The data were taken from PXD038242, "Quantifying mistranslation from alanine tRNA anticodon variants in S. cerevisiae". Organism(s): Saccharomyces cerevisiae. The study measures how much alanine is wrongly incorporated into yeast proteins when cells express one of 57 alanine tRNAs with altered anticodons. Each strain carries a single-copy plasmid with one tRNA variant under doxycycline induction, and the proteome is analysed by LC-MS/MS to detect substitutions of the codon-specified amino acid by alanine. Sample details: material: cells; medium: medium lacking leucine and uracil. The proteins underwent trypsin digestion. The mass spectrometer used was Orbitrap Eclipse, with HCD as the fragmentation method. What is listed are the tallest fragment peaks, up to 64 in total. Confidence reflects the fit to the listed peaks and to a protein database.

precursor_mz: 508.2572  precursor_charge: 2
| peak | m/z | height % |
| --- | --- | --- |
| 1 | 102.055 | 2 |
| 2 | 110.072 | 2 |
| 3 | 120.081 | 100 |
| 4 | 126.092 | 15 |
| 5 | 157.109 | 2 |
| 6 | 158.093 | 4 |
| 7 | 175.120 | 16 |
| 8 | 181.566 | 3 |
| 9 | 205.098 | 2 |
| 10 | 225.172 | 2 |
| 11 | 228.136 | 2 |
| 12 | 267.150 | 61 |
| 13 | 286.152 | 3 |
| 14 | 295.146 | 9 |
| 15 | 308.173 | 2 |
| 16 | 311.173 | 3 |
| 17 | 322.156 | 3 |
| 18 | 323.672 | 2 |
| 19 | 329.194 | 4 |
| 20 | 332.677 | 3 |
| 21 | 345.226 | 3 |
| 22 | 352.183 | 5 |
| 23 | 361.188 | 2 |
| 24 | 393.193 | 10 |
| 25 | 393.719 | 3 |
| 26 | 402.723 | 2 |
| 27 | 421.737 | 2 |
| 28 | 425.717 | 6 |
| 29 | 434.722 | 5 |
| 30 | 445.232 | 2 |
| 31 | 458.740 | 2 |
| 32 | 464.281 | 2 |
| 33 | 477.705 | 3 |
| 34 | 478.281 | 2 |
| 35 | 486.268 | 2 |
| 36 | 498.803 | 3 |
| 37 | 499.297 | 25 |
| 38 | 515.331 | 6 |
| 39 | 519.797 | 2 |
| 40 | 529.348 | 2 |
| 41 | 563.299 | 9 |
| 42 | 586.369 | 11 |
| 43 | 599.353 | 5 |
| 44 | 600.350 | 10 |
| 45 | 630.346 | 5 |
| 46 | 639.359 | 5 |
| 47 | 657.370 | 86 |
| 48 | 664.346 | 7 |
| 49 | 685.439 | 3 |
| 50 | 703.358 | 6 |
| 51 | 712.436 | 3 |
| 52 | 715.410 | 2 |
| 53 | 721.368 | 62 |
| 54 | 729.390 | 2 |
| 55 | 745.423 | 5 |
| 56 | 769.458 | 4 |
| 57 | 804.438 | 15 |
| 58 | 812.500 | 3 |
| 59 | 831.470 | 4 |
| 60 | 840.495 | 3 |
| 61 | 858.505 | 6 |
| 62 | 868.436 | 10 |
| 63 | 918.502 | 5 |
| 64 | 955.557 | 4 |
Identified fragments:
y(1)	175.120
y(2)	322.156
y(3)	393.193
y(4)	563.299
y(5)	664.346
y(5)^2+	332.677
y(6)	721.368
y(6)^2+	361.188
y(7)	868.436
y(7)^2+	434.722
b(2)	295.146
y(1)-H2O	157.109
y(1)-NH3	158.093
y(3)-CH4SO	329.194
y(4)-CH4SO	499.297
y(5)-CH4SO	600.350
y(5)-H2O^2+	323.672
y(6)-CH4SO	657.370
y(6)-H2O	703.358
y(6)-H2O^2+	352.183
y(7)-CH4SO	804.438
y(7)-CH4SO^2+	402.723
y(7)-H2O^2+	425.717
a(2)	267.150
internal FG	205.098
imm(F)	120.081
imm(K(ac)-NH3)	126.092
Top hit: FFGTK(ac)AM(ox)R
Probability correct: 99%
Close rivals: none
PTMs: acetylation on K5 and oxidation on M7 | Elemental formula: C46H70N12O12S | Theoretical neutral mass: 1014.4957 Da | Mass error: +4.1 ppm | Bond coverage: 7 of 7 | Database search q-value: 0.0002 | Observed mass: 1014.500 Da | Stretches of unproven order: none